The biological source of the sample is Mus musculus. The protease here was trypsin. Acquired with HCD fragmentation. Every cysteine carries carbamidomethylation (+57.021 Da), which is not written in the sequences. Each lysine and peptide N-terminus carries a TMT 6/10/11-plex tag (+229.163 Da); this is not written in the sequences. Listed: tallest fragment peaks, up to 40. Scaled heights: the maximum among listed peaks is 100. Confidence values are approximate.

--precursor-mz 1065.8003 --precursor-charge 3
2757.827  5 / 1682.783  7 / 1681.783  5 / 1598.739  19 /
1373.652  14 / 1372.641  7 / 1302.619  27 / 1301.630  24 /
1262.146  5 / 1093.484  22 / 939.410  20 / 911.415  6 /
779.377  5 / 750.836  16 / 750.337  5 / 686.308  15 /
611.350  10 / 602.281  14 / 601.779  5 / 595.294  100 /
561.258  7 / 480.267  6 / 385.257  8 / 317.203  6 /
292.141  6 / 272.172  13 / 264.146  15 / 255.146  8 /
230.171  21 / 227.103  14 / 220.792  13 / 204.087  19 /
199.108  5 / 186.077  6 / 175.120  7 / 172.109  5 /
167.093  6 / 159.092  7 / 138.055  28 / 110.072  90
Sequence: SYDPSCPGHWT(ph)PEAPSSGTTCPELPR [99%]
Mods: phosphorylation on T11; Error: +3.5 ppm; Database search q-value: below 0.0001; Source protein: Nucleolar protein 3 (Nol3, Q9D1X0); Residues: 104-129; Species: Mus musculus; Residues whose order the peaks leave open: P4-S5, P7-G8, H9-T11, P12-E13, P15-C21, P22-E23
Peak identities:
y1 +R: 175.120
y2 +P: 272.172
y3 +L: 385.257
y5 +PE: 611.350
y12: 1301.630
y13 +A: 1372.641
y15 +PE: 1598.739
b1 +S: 317.203
b2 +Y: 480.267
b3 +D: 595.294
b5 +PS: 779.377
b6 +C: 939.410
b8 +PG: 1093.484
y2-17: 255.146
y16-98: 1681.783
b11-98^2+: 750.337
a6: 911.415
int PE-28: 199.108
int PE: 227.103
int PGH: 292.141
Imm-H: 110.072
Imm-W: 159.092
intact tag: 230.171
y16-98 iso1: 1682.783